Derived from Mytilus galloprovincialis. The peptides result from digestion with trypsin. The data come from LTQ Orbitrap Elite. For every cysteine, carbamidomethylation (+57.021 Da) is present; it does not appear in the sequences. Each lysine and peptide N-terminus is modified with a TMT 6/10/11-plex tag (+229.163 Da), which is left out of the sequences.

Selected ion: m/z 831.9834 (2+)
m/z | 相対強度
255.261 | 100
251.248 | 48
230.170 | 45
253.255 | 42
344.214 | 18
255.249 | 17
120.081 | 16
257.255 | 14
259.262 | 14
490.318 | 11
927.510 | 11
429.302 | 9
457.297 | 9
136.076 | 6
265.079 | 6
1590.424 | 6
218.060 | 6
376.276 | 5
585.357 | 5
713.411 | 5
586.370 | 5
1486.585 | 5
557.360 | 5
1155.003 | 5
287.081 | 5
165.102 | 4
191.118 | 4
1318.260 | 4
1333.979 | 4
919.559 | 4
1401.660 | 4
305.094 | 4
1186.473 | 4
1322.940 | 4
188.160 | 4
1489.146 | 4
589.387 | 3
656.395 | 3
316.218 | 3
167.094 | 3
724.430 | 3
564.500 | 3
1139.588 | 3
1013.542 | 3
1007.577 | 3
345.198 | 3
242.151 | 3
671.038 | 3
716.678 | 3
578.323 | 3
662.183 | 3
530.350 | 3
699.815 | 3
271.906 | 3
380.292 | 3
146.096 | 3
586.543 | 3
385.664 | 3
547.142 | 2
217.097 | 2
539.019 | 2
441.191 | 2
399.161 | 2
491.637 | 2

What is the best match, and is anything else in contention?
NIQAGVDFVNK
Assignment confidence: near certain
Alternatives: none

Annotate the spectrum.
y1+ +K 376.276, y2+ +N 490.318, y3+ +V 589.387, y7+ 1007.577, b1+ +N 344.214, b2+ +I 457.297, b3+ +Q 585.357, b4+ +A 656.395, b5+ +G 713.411, b7+ +VD 927.510, a1+ 316.218, a2+ 429.302, a3+ 557.360, Imm-F 120.081, tag ion 230.170

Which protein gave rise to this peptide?
Malate dehydrogenase (MGAL_10B042068, A0A8B6C2Y2), residues 330 to 340.

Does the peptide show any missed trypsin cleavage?
Count: 0.